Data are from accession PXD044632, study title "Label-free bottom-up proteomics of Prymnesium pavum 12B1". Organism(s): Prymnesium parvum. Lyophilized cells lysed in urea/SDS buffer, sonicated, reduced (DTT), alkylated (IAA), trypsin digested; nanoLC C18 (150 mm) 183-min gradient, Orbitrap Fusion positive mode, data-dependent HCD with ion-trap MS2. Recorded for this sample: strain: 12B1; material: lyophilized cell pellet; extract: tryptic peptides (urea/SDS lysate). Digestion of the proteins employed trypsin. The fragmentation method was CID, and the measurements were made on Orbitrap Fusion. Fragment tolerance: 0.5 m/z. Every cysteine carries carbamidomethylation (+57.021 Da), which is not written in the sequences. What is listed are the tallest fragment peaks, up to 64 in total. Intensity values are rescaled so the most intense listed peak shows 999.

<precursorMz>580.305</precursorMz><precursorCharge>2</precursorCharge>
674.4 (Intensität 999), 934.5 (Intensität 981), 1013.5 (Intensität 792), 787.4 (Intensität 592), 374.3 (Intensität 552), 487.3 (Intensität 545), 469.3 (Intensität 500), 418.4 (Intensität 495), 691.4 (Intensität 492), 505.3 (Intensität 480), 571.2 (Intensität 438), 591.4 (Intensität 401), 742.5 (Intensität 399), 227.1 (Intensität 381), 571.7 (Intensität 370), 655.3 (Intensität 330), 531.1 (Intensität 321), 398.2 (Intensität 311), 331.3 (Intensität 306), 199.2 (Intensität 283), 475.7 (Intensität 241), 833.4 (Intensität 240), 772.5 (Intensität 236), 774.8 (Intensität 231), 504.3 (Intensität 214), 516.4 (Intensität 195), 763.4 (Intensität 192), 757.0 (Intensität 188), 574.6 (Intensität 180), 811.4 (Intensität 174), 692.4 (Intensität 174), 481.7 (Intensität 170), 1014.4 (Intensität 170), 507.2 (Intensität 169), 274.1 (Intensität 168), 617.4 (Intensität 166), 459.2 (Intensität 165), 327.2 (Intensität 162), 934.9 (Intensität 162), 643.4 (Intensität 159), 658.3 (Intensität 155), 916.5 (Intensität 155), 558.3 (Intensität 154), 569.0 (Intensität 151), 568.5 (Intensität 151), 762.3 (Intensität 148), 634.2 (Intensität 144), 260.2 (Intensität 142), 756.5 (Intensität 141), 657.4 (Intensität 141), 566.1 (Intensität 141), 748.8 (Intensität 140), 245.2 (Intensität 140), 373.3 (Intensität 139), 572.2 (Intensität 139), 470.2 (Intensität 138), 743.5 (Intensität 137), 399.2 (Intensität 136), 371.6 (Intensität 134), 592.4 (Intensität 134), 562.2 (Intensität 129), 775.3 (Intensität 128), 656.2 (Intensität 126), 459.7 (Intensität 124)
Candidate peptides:
#1 (fo)-AVQAAWSSAIK, probability 0.85
#2 anything else, probability 0.15
Modifications: formylation on the N-terminus | Molecular formula: C52H82N14O16 | Calculated mass: 1158.6033 Da | Explained intensity: 39% | Bond coverage: 10 of 10 | Observed mass: 1158.595 Da | Order not fixed by the main ion series: none
Peak annotations: 1013.5 = b10; 469.3 = b5; 418.4 = y4; 691.4 = y6; 505.3 = y5; 571.2 = prec-H2O 2+; 742.5 = b7; 655.3 = b6; 531.1 = y10 2+; 398.2 = b4; 331.3 = y3; 199.2 = b2; 833.4 = y8; 811.4 = b8-H2O; 692.4 = y6 13C; 1014.4 = b10 13C; 327.2 = b3; 260.2 = y2; 470.2 = b5 13C; 743.5 = b7 13C; 656.2 = b6 13C